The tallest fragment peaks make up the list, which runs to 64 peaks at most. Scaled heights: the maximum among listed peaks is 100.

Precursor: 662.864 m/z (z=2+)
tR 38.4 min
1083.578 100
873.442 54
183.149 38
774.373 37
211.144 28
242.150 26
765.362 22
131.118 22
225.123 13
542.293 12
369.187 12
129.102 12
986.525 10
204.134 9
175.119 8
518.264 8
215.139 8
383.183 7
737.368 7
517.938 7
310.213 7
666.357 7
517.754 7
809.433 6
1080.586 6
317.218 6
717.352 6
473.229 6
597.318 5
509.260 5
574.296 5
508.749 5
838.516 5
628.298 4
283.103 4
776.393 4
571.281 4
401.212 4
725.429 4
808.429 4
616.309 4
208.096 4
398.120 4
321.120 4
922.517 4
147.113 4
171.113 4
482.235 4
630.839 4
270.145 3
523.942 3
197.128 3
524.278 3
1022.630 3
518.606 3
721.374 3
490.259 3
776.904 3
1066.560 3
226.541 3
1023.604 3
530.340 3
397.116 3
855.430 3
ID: IQPIVGTTNPER (0.99)
Modified residues: none
Elemental formula: C57H97N17O19
Explained intensity: 57%
Bond coverage: 8 of 11
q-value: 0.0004
Source protein: Oxidoreductase (Ferpe_1732, H9UE42)
Position in protein: 268-279
Taxon: Fervidobacterium pennivorans
Fragment ions:
1083.578 100 = y10
873.442 54 = y8
183.149 38 = internal-PI-CO
774.373 37 = y7
211.144 28 = internal-PI
242.150 26 = b2
765.362 22 = none
131.118 22 = none
225.123 13 = b2-NH3
542.293 12 = y10²⁺
369.187 12 = none
129.102 12 = none
986.525 10 = y9
204.134 9 = none
175.119 8 = y1
518.264 8 = none
215.139 8 = none
383.183 7 = none
737.368 7 = none
517.938 7 = none
310.213 7 = internal-PIV
666.357 7 = none
517.754 7 = none
809.433 6 = none
1080.586 6 = none
317.218 6 = none
717.352 6 = y6
473.229 6 = none
597.318 5 = y11-H2O²⁺
509.260 5 = none
574.296 5 = none
508.749 5 = none
838.516 5 = none
628.298 4 = none
283.103 4 = none
776.393 4 = none
571.281 4 = none
401.212 4 = y3
725.429 4 = none
808.429 4 = none
616.309 4 = y5
208.096 4 = none
398.120 4 = none
321.120 4 = none
922.517 4 = none
147.113 4 = none
171.113 4 = none
482.235 4 = none
630.839 4 = none
270.145 3 = none
523.942 3 = none
197.128 3 = none
524.278 3 = none
1022.630 3 = none
518.606 3 = none
721.374 3 = none
490.259 3 = none
776.904 3 = none
1066.560 3 = y10-NH3
226.541 3 = none
1023.604 3 = none
530.340 3 = none
397.116 3 = none
855.430 3 = y8-H2O
Probably co-isolated: IARDDGHPTAIIAHTVIGK (3+), giving 147.113 (y1), 204.134 (y2), 317.218 (y3), 571.281 (b5), 725.429 (y7), 765.362 (b7), 838.516 (y8), 1022.630 (y10)

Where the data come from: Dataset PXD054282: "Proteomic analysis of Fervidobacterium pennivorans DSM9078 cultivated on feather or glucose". The sample material stems from Fervidobacterium pennivorans DSM 9078. Peptides were produced with trypsin as the protease. The instrument in this experiment was Orbitrap Exploris 480.